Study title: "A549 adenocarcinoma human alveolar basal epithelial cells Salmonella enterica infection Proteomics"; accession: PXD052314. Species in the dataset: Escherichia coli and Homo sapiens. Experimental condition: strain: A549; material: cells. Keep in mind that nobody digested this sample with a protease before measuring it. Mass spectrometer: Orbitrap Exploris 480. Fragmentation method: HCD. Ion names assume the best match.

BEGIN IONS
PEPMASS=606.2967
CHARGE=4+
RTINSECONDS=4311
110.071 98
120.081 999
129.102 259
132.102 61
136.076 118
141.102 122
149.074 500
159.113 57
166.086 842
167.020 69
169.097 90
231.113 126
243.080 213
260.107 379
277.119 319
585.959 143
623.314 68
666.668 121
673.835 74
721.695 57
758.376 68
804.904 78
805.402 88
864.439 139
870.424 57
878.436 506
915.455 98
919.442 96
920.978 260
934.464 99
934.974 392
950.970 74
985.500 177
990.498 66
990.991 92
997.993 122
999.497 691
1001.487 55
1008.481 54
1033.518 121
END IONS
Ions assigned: y1 +F 166.086 | y15++ 997.993 | y16++ +A 1033.518 | y17+++ +P 721.695 | b2 +MQ 260.107 | y2-H2O 277.119 | b2-NH3 243.080 | internal PA-CO 141.102 | internal PA 169.097 | immonium F 120.081 | immonium Y 136.076
Possible identities:
#1 MQPASAKWYDRRDYVFIEF (fairly confident)
Modified residues: none; Chemical formula: C113H160N28O30S; Theoretical neutral mass: 2421.1576 Da; Share of listed intensity explained: 42%; Bond coverage: 4 of 18; From protein: Prostaglandin E synthase 3 (PTGES3, Q15185); Residues whose order the peaks leave open: M1-Q2, S5-E18